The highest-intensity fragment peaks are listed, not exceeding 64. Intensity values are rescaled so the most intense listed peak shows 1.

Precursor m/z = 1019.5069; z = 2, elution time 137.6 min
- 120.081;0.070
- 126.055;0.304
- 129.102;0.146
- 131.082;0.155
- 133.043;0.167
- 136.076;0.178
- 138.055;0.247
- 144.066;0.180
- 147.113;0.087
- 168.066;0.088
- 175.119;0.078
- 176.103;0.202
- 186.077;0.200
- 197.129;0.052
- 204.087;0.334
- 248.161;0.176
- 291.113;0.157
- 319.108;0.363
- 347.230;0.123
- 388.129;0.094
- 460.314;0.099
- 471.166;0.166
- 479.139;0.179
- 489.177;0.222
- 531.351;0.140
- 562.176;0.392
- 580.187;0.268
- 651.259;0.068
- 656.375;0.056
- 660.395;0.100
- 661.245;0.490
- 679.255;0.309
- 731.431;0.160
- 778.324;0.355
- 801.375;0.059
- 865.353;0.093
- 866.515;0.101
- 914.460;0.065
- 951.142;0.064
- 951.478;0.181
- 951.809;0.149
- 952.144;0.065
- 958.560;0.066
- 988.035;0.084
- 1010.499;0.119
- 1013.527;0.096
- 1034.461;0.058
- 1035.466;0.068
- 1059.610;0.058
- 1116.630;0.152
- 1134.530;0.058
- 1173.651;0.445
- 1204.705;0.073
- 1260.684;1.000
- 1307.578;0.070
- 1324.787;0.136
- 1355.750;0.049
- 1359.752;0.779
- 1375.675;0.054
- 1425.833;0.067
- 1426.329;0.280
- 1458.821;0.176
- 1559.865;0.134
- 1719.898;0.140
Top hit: [Carbamidomethyl]-TC[Carbamidomethyl]C[Carbamidomethyl]TVVSGGTNIAEALVTK
Posterior probability: 85%
PTMs: carbamidomethylation on the N-terminus, carbamidomethylation on C2 and carbamidomethylation on C3; Chemical formula: C83H144N24O31S2; Mass error: +6.0 ppm; Matched intensity: 63%; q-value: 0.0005; From protein: Staphylococcal nuclease domain-containing protein 1 (Tudor-SN, D9N4J4); Protein's organism: Bombyx mori; Measured neutral mass: 2036.999 Da; Stretches of unproven order: T1-C2, N11-I12
Matched peaks: 129.102 -> y1-H2O, 131.082 -> a1, 133.043 -> Imm-C(cam), 147.113 -> y1, 248.161 -> y2, 291.113 -> a2, 319.108 -> b2, 347.230 -> y3, 460.314 -> y4, 479.139 -> b3, 531.351 -> y5, 562.176 -> b4-H2O, 580.187 -> b4, 651.259 -> a5, 660.395 -> y6, 661.245 -> b5-H2O, 679.255 -> b5, 731.431 -> y7, 778.324 -> b6, 865.353 -> b7, 958.560 -> y9, 1010.499 -> precursor-H2O++, 1059.610 -> y10, 1116.630 -> y11, 1173.651 -> y12, 1260.684 -> y13, 1307.578 -> b12, 1359.752 -> y14, 1458.821 -> y15, 1559.865 -> y16, 1719.898 -> y17

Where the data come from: Derived from Bombyx mori. Conditions of this sample: extract: HILIC glycopeptide enrichment, trypsin in-solution digest. Protease: trypsin. Peptides were fragmented with HCD and the spectra were recorded on Q Exactive HF.